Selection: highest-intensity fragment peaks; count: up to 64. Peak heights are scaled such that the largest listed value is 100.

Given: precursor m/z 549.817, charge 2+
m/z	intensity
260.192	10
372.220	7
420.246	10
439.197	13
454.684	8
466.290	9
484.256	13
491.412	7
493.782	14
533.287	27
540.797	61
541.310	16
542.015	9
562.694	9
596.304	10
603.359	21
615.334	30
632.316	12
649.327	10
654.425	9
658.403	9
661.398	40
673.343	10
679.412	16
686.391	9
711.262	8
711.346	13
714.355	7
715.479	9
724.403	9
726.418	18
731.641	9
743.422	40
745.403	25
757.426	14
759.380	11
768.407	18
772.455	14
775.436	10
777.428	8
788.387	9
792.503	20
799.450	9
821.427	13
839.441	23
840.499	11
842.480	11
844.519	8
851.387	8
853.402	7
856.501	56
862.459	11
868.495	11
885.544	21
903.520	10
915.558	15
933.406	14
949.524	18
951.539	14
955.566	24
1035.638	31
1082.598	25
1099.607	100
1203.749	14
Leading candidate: EIIKHM(ox)AKL (99%)
Modified residues: oxidation on M6
Chemical formula: C49H87N13O13S
Cleavages seen: 6 of 8
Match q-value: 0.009
Measured neutral mass: 1097.619 Da
Order not shown by the fragments: E1-I2, H5-M6
Assignments:
  260.192 y(2)
  372.220 y(6)++
  420.246 y(7)-NH3++
  466.290 b(4)-H2O
  484.256 b(8)++
  540.797 prec-H2O++
  541.310 prec-NH3++
  603.359 b(5)-H2O
  615.334 y(5)
  726.418 y(6)-NH3
  743.422 y(6)
  768.407 b(6)
  775.436 b(7)-CH4SO
  792.503 y(7)-CH4SO
  821.427 b(7)-H2O
  839.441 b(7)
  856.501 y(7)
  949.524 b(8)-H2O

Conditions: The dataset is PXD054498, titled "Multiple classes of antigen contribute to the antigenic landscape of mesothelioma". The sample originates from Homo sapiens. Sample details: material: pleural effusion cells; clinical group: epithelioid malignant pleural mesothelioma; extract: HLA class I peptides (W6/32 immunoprecipitation). The peptides under study were measured in the absence of a protease digestion step. The peptides were measured on Bruker Daltonics timsTOF series.